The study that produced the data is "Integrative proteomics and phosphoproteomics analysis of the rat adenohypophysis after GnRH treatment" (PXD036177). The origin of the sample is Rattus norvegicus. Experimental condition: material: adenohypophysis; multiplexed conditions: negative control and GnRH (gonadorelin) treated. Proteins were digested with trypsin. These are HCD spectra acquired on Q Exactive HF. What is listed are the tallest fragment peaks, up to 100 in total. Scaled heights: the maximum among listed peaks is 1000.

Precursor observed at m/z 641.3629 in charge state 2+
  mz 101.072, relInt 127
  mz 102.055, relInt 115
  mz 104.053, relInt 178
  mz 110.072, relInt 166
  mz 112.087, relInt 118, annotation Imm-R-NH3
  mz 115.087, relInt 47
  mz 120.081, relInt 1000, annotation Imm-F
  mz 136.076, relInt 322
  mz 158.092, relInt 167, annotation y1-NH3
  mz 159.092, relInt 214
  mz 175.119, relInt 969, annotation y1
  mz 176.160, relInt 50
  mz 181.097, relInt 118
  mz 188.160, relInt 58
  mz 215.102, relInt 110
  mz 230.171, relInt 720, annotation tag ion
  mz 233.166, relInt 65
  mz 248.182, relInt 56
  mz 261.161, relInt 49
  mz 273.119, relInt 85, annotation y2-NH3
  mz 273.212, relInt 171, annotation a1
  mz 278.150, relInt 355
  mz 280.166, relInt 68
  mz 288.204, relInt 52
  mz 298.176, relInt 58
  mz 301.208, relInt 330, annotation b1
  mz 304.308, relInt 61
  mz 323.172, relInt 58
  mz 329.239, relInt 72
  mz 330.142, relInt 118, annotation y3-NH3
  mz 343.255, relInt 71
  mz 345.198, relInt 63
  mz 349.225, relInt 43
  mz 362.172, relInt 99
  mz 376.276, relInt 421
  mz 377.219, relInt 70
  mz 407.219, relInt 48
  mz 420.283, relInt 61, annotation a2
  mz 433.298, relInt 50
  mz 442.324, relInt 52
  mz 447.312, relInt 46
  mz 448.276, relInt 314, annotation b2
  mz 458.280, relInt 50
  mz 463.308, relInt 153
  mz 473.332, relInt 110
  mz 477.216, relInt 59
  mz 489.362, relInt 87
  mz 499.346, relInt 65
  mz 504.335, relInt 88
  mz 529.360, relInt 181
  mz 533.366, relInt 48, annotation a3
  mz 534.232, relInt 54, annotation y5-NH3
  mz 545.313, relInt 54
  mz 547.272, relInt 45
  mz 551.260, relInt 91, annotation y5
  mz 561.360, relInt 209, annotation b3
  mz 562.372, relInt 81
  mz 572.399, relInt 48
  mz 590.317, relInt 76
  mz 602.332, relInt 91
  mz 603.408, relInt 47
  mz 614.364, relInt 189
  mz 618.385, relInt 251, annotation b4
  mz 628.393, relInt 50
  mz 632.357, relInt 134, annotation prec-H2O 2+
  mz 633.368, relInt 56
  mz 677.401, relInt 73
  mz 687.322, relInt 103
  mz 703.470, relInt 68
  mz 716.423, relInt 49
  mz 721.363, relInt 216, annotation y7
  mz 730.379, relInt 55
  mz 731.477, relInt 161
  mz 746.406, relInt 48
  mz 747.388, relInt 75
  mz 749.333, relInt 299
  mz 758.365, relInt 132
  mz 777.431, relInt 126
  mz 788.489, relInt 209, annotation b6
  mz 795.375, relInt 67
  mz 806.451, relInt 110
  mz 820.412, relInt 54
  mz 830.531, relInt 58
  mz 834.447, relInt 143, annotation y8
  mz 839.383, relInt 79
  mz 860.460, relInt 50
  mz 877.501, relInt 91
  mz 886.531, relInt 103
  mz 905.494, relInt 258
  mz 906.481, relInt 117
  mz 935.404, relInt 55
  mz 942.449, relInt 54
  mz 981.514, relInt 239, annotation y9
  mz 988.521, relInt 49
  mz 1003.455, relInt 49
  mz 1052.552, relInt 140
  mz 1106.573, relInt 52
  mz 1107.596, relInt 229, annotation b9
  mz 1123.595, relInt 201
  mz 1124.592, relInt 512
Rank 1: [+229.1629]-AFIGIGFGDR [very strong]
PTMs: a TMT 6/10/11-plex tag on the N-terminus
Molecular formula: C57[13C]4H93N14[15N]O15
Calculated mass: 1280.7080 Da
Precursor mass error: +2.5 ppm
Share of listed intensity explained: 42%
Cleavages seen: 7 of 9
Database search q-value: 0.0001
Source protein: Adaptin ear-binding coat-associated protein 2 (Necap2, Q6P756)
Position in protein: 103-112
Species: Rattus norvegicus
Precursor neutral mass: 1280.711 Da